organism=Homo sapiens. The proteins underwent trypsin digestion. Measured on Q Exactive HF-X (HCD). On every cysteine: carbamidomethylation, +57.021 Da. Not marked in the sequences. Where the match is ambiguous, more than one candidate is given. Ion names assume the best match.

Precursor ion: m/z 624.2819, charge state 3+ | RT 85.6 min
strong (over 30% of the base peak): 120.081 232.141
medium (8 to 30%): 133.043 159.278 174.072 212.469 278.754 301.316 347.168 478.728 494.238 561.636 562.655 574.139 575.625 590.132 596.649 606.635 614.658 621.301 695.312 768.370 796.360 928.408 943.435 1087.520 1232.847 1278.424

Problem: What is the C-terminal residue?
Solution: R = arginine.

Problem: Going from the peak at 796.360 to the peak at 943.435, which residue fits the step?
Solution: The gap is 147.075, which matches phenylalanine (F), residue mass 147.068.

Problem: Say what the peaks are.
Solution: 232.14 y2 +GR, 347.17 y3 +N(deam), 494.24 y4 +F, 695.31 y6 +SN, 796.36 y7 +T, 943.44 y8 +F, 621.30 b5, 768.37 b6 +F, 928.41 b7 +C, 120.08 Imm-F, 133.04 Imm-C(cam)

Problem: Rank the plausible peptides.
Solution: SRYDVFCFTSNFN(deam)GR [firm, 99%]

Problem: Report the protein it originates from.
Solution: Hyaluronan and proteoglycan link protein 1 (HAPLN1, P10915), residues 246 to 260.

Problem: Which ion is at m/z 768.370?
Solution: Ion b6 is the peak at m/z 768.370: the first 6 residues (SRYDVF), charge 1+.

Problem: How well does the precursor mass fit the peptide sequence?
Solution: By calculation the m/z is 624.2774, which means an error of +7.2 ppm.

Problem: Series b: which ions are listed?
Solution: b5, b6 and b7.